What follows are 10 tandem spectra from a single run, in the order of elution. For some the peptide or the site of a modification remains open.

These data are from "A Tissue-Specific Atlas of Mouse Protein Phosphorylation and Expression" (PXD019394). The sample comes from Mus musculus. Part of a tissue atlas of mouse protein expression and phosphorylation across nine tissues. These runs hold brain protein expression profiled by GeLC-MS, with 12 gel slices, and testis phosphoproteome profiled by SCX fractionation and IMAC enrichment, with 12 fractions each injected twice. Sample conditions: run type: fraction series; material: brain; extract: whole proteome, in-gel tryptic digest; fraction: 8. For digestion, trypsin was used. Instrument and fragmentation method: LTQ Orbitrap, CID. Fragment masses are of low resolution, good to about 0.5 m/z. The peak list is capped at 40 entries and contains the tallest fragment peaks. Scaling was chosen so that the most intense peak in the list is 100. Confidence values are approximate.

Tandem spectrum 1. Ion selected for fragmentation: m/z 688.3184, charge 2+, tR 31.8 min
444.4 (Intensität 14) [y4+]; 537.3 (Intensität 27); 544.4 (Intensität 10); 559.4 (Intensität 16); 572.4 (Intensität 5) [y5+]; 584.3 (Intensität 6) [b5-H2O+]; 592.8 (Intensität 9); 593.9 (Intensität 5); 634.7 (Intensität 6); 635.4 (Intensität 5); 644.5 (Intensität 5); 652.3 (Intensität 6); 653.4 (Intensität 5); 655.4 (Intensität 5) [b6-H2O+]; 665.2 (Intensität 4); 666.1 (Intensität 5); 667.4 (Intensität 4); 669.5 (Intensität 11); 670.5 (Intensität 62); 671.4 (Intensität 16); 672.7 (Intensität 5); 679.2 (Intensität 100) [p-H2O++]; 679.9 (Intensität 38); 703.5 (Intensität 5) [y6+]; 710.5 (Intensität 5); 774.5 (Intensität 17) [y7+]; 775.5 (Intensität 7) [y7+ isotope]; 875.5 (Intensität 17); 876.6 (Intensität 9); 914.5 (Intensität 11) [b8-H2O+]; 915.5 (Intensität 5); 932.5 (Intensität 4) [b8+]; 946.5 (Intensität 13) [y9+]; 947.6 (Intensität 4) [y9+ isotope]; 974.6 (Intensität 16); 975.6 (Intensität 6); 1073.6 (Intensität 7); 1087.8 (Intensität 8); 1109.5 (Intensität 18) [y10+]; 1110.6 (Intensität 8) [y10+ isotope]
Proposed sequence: EHYGN[Deamidated]AMQPSIK
Estimated probability: 0.95
Precursor error: -1.1 ppm
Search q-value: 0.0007

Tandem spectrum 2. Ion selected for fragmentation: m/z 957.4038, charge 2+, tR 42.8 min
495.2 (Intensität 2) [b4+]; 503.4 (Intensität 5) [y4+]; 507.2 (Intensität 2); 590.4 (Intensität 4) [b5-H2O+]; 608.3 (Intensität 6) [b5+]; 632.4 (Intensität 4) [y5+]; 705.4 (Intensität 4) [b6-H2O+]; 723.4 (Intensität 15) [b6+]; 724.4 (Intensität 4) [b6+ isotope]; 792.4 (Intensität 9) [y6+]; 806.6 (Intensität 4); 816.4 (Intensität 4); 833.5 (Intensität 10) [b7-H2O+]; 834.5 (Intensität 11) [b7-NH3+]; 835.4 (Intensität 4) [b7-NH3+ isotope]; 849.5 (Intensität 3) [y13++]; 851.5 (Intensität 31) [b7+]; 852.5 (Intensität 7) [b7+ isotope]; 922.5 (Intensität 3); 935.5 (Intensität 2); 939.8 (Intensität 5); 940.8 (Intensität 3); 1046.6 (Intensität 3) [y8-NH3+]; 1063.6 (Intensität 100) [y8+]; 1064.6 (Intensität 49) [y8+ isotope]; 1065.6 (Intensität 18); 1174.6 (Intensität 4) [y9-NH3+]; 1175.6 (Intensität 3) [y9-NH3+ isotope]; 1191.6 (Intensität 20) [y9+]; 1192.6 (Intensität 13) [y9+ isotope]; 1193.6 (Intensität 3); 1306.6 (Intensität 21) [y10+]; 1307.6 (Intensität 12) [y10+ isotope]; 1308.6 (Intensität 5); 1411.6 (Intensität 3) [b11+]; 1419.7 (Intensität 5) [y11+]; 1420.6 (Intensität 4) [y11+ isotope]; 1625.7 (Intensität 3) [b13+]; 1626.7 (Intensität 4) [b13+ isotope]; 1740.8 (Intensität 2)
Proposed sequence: TDDYLDQPC[Propionamide]C[Carbamidomethyl]ETINR
Estimated probability: 0.75

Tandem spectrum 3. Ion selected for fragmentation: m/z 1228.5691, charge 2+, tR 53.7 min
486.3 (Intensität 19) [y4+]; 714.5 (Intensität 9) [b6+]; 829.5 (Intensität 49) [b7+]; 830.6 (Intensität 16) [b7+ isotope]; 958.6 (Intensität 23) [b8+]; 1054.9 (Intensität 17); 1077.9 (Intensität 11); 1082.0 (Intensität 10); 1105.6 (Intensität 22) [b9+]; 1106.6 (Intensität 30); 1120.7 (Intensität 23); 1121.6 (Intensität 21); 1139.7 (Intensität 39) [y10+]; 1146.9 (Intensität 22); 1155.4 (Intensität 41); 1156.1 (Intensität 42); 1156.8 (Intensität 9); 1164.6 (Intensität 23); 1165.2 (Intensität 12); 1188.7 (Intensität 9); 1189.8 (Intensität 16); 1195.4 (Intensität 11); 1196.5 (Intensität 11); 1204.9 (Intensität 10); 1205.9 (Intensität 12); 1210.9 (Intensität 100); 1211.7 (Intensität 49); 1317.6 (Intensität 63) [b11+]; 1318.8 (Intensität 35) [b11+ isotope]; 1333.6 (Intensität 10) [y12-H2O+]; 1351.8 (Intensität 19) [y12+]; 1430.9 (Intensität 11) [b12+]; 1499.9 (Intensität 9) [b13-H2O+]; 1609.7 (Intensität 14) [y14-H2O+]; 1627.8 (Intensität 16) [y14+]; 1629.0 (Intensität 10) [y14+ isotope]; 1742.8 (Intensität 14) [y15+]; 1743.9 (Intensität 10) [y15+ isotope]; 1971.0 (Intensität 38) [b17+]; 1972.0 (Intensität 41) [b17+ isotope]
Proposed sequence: LRFPAEDEFPDLSSHNN[Deamidated]HMAK
Estimated probability: 0.85
Runners-up: LRFPAEDEFPDLSSHN[Deamidated]NHMAK (prob. 0.05)
Precursor error: +0.4 ppm
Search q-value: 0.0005

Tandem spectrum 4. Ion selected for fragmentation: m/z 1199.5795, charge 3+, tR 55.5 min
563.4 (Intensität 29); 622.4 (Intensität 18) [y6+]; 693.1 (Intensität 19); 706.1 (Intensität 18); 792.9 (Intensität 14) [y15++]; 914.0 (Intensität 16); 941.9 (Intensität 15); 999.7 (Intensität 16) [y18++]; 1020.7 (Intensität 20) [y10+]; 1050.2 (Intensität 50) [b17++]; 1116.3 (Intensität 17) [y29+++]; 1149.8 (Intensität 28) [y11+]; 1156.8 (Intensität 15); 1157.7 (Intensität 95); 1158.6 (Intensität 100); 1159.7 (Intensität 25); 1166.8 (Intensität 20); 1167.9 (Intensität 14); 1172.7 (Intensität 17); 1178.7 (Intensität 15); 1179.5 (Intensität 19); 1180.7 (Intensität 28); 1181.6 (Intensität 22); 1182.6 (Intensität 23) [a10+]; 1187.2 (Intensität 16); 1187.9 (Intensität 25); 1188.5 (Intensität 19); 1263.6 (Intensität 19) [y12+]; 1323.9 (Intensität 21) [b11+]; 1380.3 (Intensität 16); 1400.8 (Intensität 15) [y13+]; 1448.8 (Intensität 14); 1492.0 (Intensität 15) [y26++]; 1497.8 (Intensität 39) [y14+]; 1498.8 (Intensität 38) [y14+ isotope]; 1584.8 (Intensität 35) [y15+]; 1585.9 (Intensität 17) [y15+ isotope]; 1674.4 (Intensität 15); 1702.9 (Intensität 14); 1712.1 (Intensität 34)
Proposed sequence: LHSFESHKDEIFQVQWSPHNETILASSGTDR isolated at M+1
Estimated probability: 0.65
Runners-up: LHSFESHKDEIFQ[Deamidated]VQWSPHNETILASSGTDR (prob. 0.15); LHSFESHKDEIFQVQ[Deamidated]WSPHNETILASSGTDR (prob. 0.10)

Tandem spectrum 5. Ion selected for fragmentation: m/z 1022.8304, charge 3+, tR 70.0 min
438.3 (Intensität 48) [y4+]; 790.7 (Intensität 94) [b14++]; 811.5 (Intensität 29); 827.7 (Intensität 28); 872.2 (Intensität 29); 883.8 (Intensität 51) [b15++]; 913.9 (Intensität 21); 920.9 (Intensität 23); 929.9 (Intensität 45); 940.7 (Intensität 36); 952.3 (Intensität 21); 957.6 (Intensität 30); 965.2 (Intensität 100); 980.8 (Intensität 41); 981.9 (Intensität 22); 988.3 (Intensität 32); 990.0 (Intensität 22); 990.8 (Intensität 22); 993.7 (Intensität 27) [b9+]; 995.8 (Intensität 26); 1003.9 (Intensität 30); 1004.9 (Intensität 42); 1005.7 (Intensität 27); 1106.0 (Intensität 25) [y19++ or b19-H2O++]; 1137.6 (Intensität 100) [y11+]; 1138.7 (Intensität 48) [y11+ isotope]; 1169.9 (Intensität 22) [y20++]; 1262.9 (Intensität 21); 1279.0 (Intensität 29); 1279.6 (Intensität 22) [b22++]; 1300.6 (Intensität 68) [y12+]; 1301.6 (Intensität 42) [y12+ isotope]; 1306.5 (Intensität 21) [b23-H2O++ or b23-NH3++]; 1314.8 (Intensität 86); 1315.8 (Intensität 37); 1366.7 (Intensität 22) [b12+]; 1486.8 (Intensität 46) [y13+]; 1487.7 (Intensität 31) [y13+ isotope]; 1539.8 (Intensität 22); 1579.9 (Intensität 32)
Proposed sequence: ISVDEALQHPYIN[Deamidated]VWYDPSEAEAPPPK
Estimated probability: 0.40
Runners-up: ISVDEALQHPYINVWYDPSEAEAPPPK isolated at M+1 (prob. 0.25)

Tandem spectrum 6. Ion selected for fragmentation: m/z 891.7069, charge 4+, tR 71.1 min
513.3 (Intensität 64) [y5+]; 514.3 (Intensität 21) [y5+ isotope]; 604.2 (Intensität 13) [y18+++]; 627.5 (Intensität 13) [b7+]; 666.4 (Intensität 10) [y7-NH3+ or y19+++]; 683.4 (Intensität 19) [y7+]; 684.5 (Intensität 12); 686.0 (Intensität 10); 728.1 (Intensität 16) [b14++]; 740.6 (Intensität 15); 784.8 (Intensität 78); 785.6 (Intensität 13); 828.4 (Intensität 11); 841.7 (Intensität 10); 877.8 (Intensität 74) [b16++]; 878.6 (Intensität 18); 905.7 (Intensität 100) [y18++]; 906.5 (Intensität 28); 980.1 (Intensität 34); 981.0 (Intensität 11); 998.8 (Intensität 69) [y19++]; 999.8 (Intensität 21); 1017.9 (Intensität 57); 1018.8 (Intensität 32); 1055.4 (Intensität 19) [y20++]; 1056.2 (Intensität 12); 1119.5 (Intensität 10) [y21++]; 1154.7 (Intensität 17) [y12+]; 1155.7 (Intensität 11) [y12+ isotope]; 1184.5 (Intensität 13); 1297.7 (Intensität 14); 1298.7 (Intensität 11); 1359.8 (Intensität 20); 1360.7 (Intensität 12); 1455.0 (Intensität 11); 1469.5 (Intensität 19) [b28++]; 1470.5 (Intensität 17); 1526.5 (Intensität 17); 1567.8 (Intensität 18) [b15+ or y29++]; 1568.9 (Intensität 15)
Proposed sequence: TAGAQVVLTDQELQLWPSDLDKPSASEGLPPGSR isolated at M+1
Estimated probability: 0.75

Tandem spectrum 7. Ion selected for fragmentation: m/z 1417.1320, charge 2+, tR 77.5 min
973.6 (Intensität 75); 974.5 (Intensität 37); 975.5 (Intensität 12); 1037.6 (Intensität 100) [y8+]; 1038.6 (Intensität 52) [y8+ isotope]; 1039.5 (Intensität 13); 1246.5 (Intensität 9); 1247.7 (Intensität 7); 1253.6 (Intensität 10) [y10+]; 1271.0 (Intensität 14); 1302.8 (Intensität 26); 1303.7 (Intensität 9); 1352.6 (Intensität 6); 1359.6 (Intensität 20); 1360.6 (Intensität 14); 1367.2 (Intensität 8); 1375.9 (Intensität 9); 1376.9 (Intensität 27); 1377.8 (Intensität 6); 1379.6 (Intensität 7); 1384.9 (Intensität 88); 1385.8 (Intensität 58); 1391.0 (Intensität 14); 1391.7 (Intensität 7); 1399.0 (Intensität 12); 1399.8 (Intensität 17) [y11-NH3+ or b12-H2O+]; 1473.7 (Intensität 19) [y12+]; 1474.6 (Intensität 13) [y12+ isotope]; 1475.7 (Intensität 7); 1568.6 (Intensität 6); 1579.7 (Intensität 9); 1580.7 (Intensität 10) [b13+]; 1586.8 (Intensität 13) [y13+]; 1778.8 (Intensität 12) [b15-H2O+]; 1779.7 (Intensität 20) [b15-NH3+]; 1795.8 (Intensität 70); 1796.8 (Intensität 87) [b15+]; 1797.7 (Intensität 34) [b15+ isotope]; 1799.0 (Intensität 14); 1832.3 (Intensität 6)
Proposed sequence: LDWSHN[Deamidated]FTNMLGYTDPQFTELM[Oxidation]R
Estimated probability: 0.45
Runners-up: LDWSHNFTN[Deamidated]MLGYTDPQFTELM[Oxidation]R (prob. 0.25)

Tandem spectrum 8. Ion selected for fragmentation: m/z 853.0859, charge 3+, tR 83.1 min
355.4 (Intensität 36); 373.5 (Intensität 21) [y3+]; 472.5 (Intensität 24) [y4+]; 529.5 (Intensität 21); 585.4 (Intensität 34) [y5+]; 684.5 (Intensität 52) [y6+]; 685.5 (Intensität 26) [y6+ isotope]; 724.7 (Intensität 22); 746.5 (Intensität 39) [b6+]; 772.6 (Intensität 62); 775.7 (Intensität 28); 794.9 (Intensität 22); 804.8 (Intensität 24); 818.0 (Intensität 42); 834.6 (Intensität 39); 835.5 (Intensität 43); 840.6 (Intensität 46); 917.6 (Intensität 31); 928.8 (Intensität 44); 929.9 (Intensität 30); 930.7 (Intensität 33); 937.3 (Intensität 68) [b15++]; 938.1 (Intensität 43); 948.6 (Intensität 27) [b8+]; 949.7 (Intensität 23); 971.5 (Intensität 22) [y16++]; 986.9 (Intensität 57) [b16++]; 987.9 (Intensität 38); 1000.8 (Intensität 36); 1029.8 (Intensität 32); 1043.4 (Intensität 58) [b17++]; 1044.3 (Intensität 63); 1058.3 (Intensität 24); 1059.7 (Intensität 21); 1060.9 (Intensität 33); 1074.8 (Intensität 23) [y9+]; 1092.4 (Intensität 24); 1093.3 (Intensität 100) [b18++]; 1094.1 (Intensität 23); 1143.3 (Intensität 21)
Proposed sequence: LDQLFEMADQYQ[Deamidated]YQVVLVEPK
Estimated probability: 0.45
Runners-up: LDQLFEMADQ[Deamidated]YQYQVVLVEPK (prob. 0.30); LDQLFEMADQYQYQ[Deamidated]VVLVEPK (prob. 0.10); LDQ[Deamidated]LFEMADQYQYQVVLVEPK (prob. 0.05)

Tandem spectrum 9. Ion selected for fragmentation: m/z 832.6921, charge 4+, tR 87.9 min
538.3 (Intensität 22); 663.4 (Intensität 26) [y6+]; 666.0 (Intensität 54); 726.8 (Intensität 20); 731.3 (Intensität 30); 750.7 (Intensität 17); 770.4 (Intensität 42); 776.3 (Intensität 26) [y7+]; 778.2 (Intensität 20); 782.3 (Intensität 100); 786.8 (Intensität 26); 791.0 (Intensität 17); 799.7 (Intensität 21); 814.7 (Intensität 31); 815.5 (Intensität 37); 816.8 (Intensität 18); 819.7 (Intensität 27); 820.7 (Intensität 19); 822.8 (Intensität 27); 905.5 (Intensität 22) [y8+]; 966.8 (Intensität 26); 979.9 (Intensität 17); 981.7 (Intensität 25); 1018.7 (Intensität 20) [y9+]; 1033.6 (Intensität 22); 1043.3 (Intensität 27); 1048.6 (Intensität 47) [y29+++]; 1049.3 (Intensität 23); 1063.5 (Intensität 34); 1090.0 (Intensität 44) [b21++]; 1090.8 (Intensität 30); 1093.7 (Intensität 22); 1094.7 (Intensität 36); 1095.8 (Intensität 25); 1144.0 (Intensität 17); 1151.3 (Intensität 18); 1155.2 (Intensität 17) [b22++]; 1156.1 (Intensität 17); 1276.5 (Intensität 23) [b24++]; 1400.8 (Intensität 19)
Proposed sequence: IAPALISSGISVVEQEKLDNLMLELDGTENK isolated at M+1
Estimated probability: 0.50

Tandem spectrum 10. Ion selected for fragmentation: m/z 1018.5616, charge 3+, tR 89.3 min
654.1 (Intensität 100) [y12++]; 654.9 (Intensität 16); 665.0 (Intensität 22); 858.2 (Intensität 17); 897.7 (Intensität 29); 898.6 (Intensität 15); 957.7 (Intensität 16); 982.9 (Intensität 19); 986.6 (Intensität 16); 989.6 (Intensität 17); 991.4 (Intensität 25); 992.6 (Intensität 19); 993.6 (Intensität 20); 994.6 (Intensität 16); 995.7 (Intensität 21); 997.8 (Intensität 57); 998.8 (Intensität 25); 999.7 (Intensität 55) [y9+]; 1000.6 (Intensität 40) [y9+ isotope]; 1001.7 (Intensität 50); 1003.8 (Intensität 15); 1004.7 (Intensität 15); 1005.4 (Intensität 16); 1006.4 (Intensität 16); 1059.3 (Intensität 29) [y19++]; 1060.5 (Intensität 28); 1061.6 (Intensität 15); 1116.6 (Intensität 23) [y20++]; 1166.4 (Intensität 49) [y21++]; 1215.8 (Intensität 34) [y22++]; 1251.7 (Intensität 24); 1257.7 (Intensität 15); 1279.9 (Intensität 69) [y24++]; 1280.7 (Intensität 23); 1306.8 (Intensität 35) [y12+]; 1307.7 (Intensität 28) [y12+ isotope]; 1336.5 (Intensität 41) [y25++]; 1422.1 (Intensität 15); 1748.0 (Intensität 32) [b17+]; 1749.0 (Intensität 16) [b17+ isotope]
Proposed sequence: IVAVIGAVVDVQFDEGLPPILNALEVQGR, carrying a sodium ion in place of a proton (+21.982 Da) at an undetermined site
Estimated probability: 0.40